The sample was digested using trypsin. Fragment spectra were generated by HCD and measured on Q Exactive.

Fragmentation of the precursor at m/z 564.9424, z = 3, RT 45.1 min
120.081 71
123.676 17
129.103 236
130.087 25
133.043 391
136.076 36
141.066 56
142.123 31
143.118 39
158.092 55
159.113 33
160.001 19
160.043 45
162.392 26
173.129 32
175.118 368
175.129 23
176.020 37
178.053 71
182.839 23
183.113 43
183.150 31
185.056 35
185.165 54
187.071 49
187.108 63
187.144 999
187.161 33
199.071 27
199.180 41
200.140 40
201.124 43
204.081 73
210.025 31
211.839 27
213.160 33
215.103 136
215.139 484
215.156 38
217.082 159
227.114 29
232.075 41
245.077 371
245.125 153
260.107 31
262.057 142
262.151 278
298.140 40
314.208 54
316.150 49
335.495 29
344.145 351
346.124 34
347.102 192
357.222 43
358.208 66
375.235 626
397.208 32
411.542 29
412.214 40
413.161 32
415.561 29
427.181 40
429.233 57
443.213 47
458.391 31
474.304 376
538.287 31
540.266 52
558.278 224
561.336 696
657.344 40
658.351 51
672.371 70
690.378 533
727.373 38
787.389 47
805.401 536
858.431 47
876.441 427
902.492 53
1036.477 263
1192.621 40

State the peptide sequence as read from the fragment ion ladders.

The neutral mass calculated from the precursor m/z 564.9424 and charge 3+ is 1691.805 Da.

Reading the y ions from the C-terminus, with water plus a proton (19.018) as the start:
y1 175.118: +156.100 = R
y2 262.151: +87.033 = S
y3 375.235: +113.084 = L/I
y4 474.304: +99.069 = V
y5 561.336: +87.032 = S
y6 690.378: +129.042 = E
y7 805.401: +115.023 = D
y8 876.441: +71.040 = A
y9 1036.477: +160.036 = C(+57.02)
Between the last y ion and the whole peptide (MH+): 656.34 = a gap of unknown composition

b-ion ladder, read starting at the N-terminus, from a single proton (1.007):
b2 215.139: +214.132 = a gap that fits L/I + T (order open)
b3 314.208: +99.069 = V
b4 429.233: +115.025 = D
b5 558.278: +129.045 = E
b6 657.344: +99.066 = V

These singly charged ions give only part of the sequence: [214.132 Da]VDEVC(cam)ADESVLSR. Mass does not tell L from I, so L stands for either.

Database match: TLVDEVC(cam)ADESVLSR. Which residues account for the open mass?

Gap 214.132 -> TL (214.132)
Peptide mass: 1691.804 Da (calculated).

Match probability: 99%
Peaks accounted for: 175.118 [y1], 262.151 [y2], 375.235 [y3], 474.304 [y4], 561.336 [y5], 690.378 [y6], 805.401 [y7], 876.441 [y8], 1036.477 [y9], 215.139 [b2], 314.208 [b3], 429.233 [b4], 558.278 [b5], 657.344 [b6], 158.092 [y1-17], 245.125 [y2-17], 357.222 [y3-18], 358.208 [y3-17], 672.371 [y6-18], 787.389 [y7-18], 858.431 [y8-18], 540.266 [b5-18], 187.144 [a2], 159.113 [internal SV-28], 173.129 [internal LS-28], 183.113 [internal LS-18], 185.165 [internal LV-28], 187.071 [internal AD], 187.108 [internal SV], 199.071 [internal ES-18], 201.124 [internal LS], 204.081 [internal C(cam)A-28], 213.160 [internal LV], 215.103 [internal VD], 217.082 [internal ES], 232.075 [internal C(cam)A], 245.077 [internal DE], 260.107 [internal VC(cam)], 298.140 [internal ESV-18], 316.150 [internal ESV], 344.145 [internal VDE], 347.102 [internal C(cam)AD], 443.213 [internal VDEV], 133.043 [immonium C(cam)]